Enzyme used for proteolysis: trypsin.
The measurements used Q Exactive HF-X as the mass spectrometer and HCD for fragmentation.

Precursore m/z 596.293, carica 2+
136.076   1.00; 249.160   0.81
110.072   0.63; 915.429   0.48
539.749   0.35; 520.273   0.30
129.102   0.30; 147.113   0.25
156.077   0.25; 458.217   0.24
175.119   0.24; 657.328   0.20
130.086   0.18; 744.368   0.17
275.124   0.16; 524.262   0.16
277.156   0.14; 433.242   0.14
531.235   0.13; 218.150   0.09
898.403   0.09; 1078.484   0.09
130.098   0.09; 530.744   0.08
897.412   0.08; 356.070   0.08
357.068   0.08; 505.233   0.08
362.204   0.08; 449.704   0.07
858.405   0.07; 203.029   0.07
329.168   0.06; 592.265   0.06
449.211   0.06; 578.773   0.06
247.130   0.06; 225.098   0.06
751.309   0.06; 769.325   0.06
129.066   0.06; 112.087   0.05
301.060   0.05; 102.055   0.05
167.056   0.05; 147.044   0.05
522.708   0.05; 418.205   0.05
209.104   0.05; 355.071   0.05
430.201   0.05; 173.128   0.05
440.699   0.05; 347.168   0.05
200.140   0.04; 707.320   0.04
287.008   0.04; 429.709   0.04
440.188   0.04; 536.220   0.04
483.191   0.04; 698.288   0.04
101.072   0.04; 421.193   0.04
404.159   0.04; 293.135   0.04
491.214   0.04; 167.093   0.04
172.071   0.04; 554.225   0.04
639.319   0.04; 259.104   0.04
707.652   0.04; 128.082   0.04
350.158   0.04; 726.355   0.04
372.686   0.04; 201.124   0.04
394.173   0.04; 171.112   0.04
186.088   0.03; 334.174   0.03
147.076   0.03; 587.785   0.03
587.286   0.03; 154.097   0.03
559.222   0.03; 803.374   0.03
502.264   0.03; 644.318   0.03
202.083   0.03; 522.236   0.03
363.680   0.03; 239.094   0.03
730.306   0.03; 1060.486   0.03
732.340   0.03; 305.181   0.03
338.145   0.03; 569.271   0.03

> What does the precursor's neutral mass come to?
In daltons, 1190.571, from (m/z − 1.00728) × 2.

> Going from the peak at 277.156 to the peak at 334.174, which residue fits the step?
Observed difference: 57.018. Matching residue: glycine (G). Residue mass: 57.021.

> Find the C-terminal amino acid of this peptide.
K, that is, lysine.

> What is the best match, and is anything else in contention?
LYGNSHSAGSAK - very strong

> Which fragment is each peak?
y1 +K at 147.113; y2 +A at 218.150; y3 +S at 305.181; y4 +G at 362.204; y5 +A at 433.242; y6 +S at 520.273; y7 +H at 657.328; y7^2+ at 329.168; y8 +S at 744.368; y8^2+ at 372.686; y9 +N at 858.405; y9^2+ at 429.709; y10 +G at 915.429; y10^2+ at 458.217; y11 +Y at 1078.484; y11^2+ at 539.749; b2 +LY at 277.156; b3 +G at 334.174; y1-18 at 129.102; y1-17 at 130.086; y2-18 at 200.140; y2-17 at 201.124; y6-18 at 502.264; y7-18 at 639.319; y8-18 at 726.355; y8-18^2+ at 363.680; y9-17^2+ at 421.193; y10-18 at 897.412; y10-17 at 898.403; y10-18^2+ at 449.211; y10-17^2+ at 449.704; y11-18 at 1060.486; y11-18^2+ at 530.744; y11-17^2+ at 531.235; a2 at 249.160; precursor-18^2+ at 587.286; precursor-17^2+ at 587.785; internal AG-28 at 101.072; internal AG at 129.066; internal GN at 172.071; internal NS at 202.083; internal SH at 225.098; internal GNS at 259.104; imm H at 110.072; imm Y at 136.076

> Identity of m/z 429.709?
m/z 429.709 corresponds to y9^2+, i.e. the last 9 residues (NSHSAGSAK), charge 2+.